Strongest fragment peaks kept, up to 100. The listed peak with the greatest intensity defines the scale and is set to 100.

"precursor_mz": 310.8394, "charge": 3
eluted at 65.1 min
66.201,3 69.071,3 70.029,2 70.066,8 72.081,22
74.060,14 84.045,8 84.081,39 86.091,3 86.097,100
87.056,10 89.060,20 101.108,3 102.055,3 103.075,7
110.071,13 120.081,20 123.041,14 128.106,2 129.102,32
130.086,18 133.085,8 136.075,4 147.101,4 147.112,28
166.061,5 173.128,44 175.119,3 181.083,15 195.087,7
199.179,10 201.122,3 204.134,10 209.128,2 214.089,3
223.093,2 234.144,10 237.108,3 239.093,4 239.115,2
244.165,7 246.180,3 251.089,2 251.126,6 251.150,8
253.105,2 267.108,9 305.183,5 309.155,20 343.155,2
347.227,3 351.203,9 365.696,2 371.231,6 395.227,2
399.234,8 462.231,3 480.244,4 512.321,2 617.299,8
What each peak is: 147.112 = y1; 74.060 = y1++; 204.134 = y2; 351.203 = y3; 480.244 = y4; 617.299 = y5; 309.155 = y5++; 365.696 = y6++; 201.122 = b2; 129.102 = y1-H2O; 130.086 = y1-NH3; 462.231 = y4-H2O; 173.128 = a2; 239.115 = internal HE-CO; 251.150 = internal IH; 267.108 = internal HE; 84.045 = immonium E-H2O; 84.081 = immonium K-NH3; 86.097 = immonium L/I; 101.108 = immonium K; 102.055 = immonium E; 110.071 = immonium H; 120.081 = immonium F
What it could be:
  SLIHEFGK (confidence 99%)
Formula: C43H67N11O12 | Calculated monoisotopic mass: 929.4971 Da | Precursor mass error: -0.7 ppm | Intensity explained: 64% | Bond coverage: 6 of 7 | Neutral mass: 929.496 Da

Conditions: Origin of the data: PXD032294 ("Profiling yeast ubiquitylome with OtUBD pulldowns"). The sample was obtained from Saccharomyces cerevisiae. The sample: material: whole cell lysate, affinity pulldown eluate; medium: YPD; time: mid-exponential phase. Proteins were proteolysed with trypsin. Acquisition was done on Q Exactive.